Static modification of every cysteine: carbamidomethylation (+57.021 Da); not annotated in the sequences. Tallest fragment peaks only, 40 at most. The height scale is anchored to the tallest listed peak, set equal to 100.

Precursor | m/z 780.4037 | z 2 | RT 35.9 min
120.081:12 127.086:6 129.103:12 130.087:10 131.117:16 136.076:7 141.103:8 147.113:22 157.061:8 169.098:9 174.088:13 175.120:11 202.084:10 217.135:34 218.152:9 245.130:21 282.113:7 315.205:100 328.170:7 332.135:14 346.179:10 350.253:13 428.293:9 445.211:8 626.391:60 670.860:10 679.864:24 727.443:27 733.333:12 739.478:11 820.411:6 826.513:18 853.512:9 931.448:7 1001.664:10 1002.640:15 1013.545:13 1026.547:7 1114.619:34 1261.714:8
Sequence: NSPFTCNLPTLPAK (secure, 99%)
Modified residues: only the fixed ones
Theoretical neutral mass: 1558.7814 Da
Precursor mass error: +7.4 ppm
Intensity explained: 70%
Bond coverage: 10 of 13
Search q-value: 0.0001
From protein: Neutrophil cytosol factor 4 (Ncf4, B6DT57)
Organism: Mus musculus
Observed mass: 1558.793 Da
Fragment matches:
120.081 imm F
129.103 y1-H2O+
130.087 y1-NH3+
141.103 int. PA-CO
147.113 y1+
169.098 int. PA
174.088 a2+
202.084 b2+
217.135 int. PF-CO
218.152 y2+
245.130 int. PF
282.113 b3-NH3+
315.205 y3+
328.170 int. PFT-H2O
346.179 int. PFT
428.293 y4+
626.391 y6+
670.860 y12-H2O++
679.864 y12++
739.478 y7+
853.512 y8+
1013.545 y9+
1114.619 y10+

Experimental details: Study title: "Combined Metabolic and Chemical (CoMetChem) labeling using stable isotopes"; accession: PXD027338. Source species: Mus musculus. The sample: strain: RAW 264.7; material: histones from macrophage cell nuclei; extract: acid extraction, chemical acetylation with 13C4,D6-acetic anhydride, tryptic digest; method: nano-LC-MS/MS, Orbitrap, DDA with inclusion list. The proteins had been digested by trypsin. Fragmentation mode: HCD.